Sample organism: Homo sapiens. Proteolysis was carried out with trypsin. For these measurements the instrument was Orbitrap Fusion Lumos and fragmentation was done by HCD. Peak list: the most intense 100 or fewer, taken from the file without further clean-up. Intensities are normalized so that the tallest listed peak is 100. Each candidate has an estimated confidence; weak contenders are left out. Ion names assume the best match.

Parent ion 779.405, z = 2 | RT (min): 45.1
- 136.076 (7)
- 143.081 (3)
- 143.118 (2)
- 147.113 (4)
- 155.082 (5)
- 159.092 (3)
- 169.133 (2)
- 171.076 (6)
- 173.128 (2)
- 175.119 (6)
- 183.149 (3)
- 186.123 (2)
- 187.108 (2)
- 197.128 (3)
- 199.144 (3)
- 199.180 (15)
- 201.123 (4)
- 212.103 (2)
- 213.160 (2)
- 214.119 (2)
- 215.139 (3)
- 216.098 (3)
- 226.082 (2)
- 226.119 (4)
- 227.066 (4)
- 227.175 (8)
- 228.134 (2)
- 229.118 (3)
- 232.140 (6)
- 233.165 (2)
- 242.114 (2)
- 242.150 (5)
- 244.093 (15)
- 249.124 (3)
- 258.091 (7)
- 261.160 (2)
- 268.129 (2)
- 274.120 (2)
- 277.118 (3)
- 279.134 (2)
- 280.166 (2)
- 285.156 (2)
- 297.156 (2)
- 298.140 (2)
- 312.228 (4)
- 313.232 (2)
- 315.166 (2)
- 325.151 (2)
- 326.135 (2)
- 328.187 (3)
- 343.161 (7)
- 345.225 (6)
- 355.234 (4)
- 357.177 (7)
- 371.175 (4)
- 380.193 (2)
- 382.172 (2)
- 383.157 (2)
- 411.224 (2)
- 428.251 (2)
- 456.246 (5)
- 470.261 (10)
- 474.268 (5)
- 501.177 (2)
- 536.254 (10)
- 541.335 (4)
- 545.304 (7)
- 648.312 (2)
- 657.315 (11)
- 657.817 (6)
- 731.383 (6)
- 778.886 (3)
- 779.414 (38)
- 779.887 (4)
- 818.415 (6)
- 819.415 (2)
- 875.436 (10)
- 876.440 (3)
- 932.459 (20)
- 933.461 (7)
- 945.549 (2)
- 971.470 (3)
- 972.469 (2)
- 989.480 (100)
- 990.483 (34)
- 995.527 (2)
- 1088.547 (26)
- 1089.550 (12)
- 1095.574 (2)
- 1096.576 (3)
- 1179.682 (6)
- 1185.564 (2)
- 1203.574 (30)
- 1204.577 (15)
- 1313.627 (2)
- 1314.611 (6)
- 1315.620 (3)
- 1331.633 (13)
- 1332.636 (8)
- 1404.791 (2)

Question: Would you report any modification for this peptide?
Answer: No, there is none to report.

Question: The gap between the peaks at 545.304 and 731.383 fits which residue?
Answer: The separation is 186.079, consistent with tryptophan (W) at residue mass 186.079.

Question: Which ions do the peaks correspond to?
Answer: 175.12 = y(1) +R; 232.14 = y(2) +G; 345.23 = y(3) +L; 474.27 = y(4) +E; 545.30 = y(5) +A; 731.38 = y(6) +W; 818.42 = y(7) +S; 875.44 = y(8) +G; 932.46 = y(9) +G; 989.48 = y(10) +G; 1088.55 = y(11) +V; 1203.57 = y(12) +D; 1331.63 = y(13) +Q; 227.18 = b(2) +LL; 355.23 = b(3) +Q; 470.26 = b(4) +D; 971.47 = y(10)-H2O; 1185.56 = y(12)-H2O; 1313.63 = y(13)-H2O; 1314.61 = y(13)-NH3; 657.32 = y(13)-H2O(2+); 199.18 = a(2); 214.12 = internal VGG; 216.10 = internal QD-CO; 242.15 = internal LQ; 244.09 = internal QD; 274.12 = internal SW; 343.16 = internal QDV; 357.18 = internal LQD; 456.25 = internal LQDV; 159.09 = imm(W); 657.82 = y(13)-H2O(2+) iso1; 819.42 = y(7) iso1; 876.44 = y(8) iso1; 933.46 = y(9) iso1; 972.47 = y(10)-H2O iso1; 990.48 = y(10) iso1; 1089.55 = y(11) iso1; 1204.58 = y(12) iso1; 1315.62 = y(13)-NH3 iso1; 1332.64 = y(13) iso1

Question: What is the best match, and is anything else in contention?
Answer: LLQDVGGGSWAELGR
Conf.: very high, 99%

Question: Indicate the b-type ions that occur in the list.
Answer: b2, b3 and b4.

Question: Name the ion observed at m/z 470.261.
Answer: m/z 470.261 corresponds to b(4), i.e. the first 4 residues (LLQD), charge 1+.

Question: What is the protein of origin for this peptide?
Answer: Copine-1 (CPNE1, Q99829), residues 32 to 46.